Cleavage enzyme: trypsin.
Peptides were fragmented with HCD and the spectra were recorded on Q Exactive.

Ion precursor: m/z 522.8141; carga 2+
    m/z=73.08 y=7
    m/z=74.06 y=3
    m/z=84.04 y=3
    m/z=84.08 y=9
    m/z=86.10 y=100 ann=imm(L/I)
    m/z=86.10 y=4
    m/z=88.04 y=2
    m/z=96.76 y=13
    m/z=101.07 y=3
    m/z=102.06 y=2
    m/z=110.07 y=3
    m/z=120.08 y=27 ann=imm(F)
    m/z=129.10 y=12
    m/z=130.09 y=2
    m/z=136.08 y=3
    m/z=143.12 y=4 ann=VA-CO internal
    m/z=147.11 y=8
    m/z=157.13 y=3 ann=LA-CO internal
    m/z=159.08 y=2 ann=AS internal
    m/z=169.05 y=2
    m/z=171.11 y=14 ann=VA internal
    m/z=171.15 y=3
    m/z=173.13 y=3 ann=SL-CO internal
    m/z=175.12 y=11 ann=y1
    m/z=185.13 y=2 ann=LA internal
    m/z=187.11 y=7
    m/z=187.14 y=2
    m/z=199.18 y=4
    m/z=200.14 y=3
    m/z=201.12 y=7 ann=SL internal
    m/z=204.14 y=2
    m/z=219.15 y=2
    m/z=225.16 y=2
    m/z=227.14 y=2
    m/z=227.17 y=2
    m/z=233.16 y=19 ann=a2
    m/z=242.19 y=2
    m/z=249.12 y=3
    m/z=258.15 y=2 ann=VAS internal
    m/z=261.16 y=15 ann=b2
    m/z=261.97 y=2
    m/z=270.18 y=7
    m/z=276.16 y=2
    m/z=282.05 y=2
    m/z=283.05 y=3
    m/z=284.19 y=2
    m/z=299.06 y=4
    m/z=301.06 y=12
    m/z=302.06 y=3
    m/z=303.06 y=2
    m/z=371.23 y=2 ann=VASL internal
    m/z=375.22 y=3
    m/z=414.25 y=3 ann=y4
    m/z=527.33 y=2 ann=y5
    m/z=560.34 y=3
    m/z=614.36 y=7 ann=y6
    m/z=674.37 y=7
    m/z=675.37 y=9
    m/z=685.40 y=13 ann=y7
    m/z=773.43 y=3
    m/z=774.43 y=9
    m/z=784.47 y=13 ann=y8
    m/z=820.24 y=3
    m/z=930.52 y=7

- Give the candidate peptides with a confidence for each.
  LFVASLAAPR
ID confidence: very high